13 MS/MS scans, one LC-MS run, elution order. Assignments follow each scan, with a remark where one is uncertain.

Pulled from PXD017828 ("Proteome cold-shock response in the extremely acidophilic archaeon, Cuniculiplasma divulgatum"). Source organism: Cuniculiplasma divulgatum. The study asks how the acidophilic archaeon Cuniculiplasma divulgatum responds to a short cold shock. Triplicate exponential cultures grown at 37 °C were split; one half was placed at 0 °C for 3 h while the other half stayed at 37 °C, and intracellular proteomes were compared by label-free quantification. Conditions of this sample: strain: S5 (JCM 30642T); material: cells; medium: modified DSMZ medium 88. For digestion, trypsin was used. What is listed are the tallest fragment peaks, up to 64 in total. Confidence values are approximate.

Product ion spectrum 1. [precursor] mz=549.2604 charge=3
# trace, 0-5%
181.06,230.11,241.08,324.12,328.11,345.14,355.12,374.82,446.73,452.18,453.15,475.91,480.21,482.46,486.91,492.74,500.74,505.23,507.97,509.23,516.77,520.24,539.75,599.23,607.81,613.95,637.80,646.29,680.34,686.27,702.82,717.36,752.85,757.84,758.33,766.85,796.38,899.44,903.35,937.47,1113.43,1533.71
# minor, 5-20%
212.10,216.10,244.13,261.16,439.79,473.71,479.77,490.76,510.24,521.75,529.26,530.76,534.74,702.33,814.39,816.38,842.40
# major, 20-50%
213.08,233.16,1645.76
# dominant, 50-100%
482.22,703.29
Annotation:
646.29  y_5+
637.80  y_10++
702.33  y_11++
766.85  y_12++
500.74  b_8++
757.84  y_12-H2O++
758.33  y_12-NH3++
1645.76  prec+
Sequences that fit:
- LEEEEEKLNENNR (confidence 0.90)
Explained intensity: 9%

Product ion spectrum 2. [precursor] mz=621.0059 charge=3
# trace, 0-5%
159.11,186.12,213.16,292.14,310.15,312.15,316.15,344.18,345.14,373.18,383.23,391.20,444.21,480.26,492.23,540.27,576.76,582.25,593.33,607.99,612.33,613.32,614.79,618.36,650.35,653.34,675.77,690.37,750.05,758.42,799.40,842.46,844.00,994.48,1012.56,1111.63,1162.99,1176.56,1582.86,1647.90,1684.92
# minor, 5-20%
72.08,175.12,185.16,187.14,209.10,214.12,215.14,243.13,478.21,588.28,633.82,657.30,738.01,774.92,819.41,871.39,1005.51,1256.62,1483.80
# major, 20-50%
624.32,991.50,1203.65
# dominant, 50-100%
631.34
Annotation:
175.12  y_1+
758.42  y_8+
774.92  y_17++
1647.90  y_18+
214.12  b_2+
1582.86  b_18-NH3+
186.12  a_2+
Sequences that fit:
- VNVNGGAIAIGHPLGATGSR (confidence 0.60)

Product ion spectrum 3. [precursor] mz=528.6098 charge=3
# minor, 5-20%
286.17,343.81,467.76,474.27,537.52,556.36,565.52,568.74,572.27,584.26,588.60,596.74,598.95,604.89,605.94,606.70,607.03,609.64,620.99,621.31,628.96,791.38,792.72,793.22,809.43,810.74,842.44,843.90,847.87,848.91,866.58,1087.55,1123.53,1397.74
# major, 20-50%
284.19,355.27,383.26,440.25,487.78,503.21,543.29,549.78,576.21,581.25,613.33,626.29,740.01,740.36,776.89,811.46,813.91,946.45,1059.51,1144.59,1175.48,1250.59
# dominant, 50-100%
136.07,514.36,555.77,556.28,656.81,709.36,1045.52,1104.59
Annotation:
946.45  y_8+
1045.52  y_9+
1144.59  y_10+
1397.74  y_13+
440.25  b_5+
613.33  y_5-H2O+
Sequences that fit:
- VSGPVVVAEDIENQK (confidence 0.90)
Explained intensity: 14%

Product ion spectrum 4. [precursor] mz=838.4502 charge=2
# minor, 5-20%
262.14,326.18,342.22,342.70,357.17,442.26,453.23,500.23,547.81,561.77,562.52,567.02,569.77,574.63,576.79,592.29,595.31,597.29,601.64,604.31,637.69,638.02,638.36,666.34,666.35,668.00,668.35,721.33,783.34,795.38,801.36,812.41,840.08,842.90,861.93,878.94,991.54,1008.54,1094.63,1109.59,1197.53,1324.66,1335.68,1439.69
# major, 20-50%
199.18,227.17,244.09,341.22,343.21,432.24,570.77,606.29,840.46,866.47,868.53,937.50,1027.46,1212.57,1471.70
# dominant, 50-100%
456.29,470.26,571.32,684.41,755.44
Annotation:
262.14  y_2+
432.24  y_4+
595.31  y_5+
666.34  y_6+
866.47  y_8+
937.50  y_9+
1008.54  y_10+
1109.59  y_11+
1335.68  y_13+
227.17  b_2+
341.22  b_3+
470.26  b_4+
668.35  b_6+
453.23  b_4-NH3+
199.18  a_2+
442.26  a_4+
Sequences that fit:
- IINEPTAASLAYGIDK (confidence 0.99)
Explained intensity: 27%

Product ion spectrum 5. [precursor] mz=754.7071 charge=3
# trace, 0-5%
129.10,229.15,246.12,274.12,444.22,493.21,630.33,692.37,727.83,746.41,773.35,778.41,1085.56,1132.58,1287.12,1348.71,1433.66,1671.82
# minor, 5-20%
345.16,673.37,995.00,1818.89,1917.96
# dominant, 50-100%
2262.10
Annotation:
746.41  y_8+
1671.82  y_17+
1818.89  y_18+
1917.96  y_19+
995.00  y_20++
345.16  b_3+
2262.10  prec+
Sequences that fit:
- C[+57.0215]LAVFGDSVTTDHISPAGSISK (confidence 0.60)

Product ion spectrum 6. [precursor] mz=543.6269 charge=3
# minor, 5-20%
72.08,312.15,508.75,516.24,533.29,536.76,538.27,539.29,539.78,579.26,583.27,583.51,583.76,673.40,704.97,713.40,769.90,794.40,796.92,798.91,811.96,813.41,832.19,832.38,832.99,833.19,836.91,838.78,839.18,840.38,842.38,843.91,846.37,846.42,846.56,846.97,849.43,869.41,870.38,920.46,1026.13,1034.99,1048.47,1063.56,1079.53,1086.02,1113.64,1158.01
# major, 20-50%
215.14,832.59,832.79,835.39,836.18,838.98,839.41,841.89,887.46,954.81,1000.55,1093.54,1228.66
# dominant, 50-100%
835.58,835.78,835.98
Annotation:
887.46  y_9+
1000.55  y_10+
1113.64  y_11+
1228.66  y_12+
516.24  b_5+
Sequences that fit:
- FGPVDILVNNAGIDGK (confidence 0.90)
Explained intensity: 10%

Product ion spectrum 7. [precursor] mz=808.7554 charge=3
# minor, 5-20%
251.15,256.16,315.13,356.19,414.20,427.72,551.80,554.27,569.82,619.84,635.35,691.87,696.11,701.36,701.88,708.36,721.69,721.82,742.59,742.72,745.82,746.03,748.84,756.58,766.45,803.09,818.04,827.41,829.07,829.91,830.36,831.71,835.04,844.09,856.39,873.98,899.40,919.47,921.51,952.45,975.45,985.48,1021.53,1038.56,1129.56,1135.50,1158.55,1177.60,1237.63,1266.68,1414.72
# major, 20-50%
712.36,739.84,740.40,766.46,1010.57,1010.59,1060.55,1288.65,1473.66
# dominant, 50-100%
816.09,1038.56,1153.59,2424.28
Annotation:
766.46  y_8+
1010.57  y_10+
569.82  y_11++
985.48  b_9+
1414.72  b_13+
803.09  prec-NH3+++
2424.28  prec+
Sequences that fit:
- ELSEELGLNTSLQPFPGPGLAVR (confidence 0.60)

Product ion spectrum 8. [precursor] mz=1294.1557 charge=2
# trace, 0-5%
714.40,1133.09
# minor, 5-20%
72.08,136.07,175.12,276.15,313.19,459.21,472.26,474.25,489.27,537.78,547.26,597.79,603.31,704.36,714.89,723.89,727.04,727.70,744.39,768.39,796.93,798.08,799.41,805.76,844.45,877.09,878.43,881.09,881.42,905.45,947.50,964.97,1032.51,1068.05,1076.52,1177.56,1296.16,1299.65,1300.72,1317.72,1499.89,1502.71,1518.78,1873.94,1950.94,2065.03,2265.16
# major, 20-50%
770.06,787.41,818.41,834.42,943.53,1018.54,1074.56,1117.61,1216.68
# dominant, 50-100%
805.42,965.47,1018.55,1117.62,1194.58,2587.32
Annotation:
175.12  y_1+
943.53  y_8+
1074.56  y_9+
2587.32  prec+
Sequences that fit:
- AVDGC[+57.0215]IIVVDSVEGVMPQTETVIR (confidence 0.60)

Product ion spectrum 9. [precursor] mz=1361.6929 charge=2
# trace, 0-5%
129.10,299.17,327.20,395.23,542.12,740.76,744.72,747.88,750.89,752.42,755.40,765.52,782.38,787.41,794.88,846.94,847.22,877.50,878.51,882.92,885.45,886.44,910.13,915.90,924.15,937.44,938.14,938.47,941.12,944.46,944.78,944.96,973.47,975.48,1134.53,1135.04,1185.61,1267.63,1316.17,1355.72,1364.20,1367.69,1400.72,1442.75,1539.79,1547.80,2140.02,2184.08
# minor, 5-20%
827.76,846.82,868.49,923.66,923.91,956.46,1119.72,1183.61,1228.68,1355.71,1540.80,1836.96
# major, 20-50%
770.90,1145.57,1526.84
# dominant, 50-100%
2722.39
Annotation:
1145.57  y_11+
1355.71  y_13+
1442.75  y_14+
1539.79  y_15+
1836.96  y_18+
327.20  b_3+
755.40  b_7+
886.44  b_8+
973.47  b_9+
1183.61  b_11+
1367.69  b_13+
787.41  y_8-NH3+
2722.39  prec+
395.23  int SPIP
1540.80  y_15+ isotope
Sequences that fit:
- VLNAEDIMSPIPSPLPEDLDVASATK (confidence 0.90)
Explained intensity: 49%

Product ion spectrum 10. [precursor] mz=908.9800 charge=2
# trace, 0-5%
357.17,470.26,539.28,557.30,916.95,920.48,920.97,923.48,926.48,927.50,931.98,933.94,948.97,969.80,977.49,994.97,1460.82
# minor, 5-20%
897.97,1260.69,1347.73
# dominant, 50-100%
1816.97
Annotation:
1260.69  y_12+
1347.73  y_13+
1460.82  y_14+
357.17  b_3+
470.26  b_4+
557.30  b_5+
539.28  b_5-H2O+
1816.97  prec+
Sequences that fit:
- ENLLSPDSFVDIGIIGK (confidence 0.60)

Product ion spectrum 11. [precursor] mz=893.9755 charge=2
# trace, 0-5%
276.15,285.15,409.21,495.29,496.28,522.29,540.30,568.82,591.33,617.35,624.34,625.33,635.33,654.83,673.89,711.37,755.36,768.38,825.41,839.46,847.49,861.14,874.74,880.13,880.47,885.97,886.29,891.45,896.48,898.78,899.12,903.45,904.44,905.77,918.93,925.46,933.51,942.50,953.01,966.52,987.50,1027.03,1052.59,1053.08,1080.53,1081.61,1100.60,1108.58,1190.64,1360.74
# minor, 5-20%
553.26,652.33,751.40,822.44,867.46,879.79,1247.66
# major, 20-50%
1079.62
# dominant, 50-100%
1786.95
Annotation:
987.50  y_9+
1100.60  y_10+
1247.66  y_11+
624.34  y_11++
1360.74  y_12+
540.30  b_5+
409.21  b_4-H2O+
522.29  b_5-H2O+
1786.95  prec+
Sequences that fit:
- EPSIIFIDEIDSIAPK (confidence 0.90)
Explained intensity: 42%

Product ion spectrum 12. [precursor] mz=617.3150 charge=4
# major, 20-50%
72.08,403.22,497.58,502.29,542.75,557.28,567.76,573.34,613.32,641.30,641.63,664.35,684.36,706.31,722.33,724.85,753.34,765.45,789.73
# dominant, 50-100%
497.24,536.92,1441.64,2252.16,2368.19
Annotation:
403.22  y_3+
502.29  y_4+
573.34  y_5+
684.36  y_6-NH3+
Sequences that fit:
- APNDFNLKDFNVGGYIQAVLDR (confidence 0.60)

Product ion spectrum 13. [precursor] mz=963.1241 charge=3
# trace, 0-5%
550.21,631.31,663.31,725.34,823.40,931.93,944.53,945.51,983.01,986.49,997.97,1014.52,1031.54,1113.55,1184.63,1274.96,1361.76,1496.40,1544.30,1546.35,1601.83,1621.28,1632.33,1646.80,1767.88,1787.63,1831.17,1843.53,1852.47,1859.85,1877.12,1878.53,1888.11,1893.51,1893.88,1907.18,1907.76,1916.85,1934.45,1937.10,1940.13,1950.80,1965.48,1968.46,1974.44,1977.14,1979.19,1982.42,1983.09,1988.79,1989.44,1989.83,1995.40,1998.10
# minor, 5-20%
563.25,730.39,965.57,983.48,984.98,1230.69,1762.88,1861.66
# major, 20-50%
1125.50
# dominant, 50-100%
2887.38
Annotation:
1125.50  y_9+
563.25  y_9++
550.21  b_5+
663.31  b_6+
1762.88  b_17+
2887.38  prec+
Sequences that fit:
- DAEAYLGETISEAVITVPAYFDDNQR (confidence 0.60)